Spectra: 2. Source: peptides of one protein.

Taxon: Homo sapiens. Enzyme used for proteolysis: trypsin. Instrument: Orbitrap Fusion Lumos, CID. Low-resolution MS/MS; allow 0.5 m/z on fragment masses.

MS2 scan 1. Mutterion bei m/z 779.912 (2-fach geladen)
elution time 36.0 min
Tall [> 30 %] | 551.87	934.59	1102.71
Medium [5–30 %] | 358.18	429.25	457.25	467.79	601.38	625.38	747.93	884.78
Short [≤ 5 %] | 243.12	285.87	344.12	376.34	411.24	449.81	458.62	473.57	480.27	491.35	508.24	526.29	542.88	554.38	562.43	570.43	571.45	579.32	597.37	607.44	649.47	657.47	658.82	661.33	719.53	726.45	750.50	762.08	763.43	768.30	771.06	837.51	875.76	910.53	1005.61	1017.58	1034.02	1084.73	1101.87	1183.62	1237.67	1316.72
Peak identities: {"358.18": "b3", "376.34": "y1", "429.25": "a4", "457.25": "b4", "467.79": "y7(2+)", "491.35": "y2", "542.88": "y9-18(2+)", "551.87": "y9(2+)", "562.43": "y3", "601.38": "y10(2+)", "625.38": "b6", "649.47": "y4", "658.82": "y11(2+)", "750.50": "y5", "771.06": "precursor-18(2+)", "910.53": "b9", "934.59": "y7", "1005.61": "y8", "1102.71": "y9"}
Best match: IEDVPAPSTSADK(tmt)
Reliability: firm, 99%

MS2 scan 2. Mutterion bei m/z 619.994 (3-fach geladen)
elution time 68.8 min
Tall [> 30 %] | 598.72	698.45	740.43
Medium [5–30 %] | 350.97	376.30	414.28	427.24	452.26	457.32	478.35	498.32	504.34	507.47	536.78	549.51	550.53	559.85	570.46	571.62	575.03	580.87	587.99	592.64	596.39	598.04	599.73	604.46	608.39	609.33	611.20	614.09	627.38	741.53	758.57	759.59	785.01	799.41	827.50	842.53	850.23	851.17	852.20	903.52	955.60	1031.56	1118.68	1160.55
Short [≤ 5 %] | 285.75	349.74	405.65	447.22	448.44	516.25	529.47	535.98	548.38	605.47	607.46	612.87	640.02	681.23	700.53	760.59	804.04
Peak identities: {"414.28": "b5(2+)", "427.24": "y3", "452.26": "y7(2+)", "457.32": "b2", "478.35": "b6(2+)", "498.32": "y4", "507.47": "y8-18(2+)", "516.25": "y8(2+)", "559.85": "b7(2+)", "570.46": "b3", "580.87": "y9(2+)", "607.46": "b8-18(2+)", "609.33": "y5-18", "614.09": "precursor-18(3+)", "627.38": "y5", "698.45": "b4", "740.43": "y6", "741.53": "y6 iso1", "758.57": "y12(2+)", "785.01": "b11(2+)", "827.50": "b5", "842.53": "b12(2+)", "903.52": "y7", "955.60": "b6", "1031.56": "y8", "1118.68": "b7", "1160.55": "y9"}
Best match: (tmt)-LNLQEQYLEAHDR
Reliability: firm, 99%

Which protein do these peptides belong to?
Nuclear autoantigenic sperm protein (NASP, P49321).

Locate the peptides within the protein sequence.
IEDVPAPSTSADK (21-33), LNLQEQYLEAHDR (569-581).

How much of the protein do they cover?
A total of 26 of 788 residues (3%).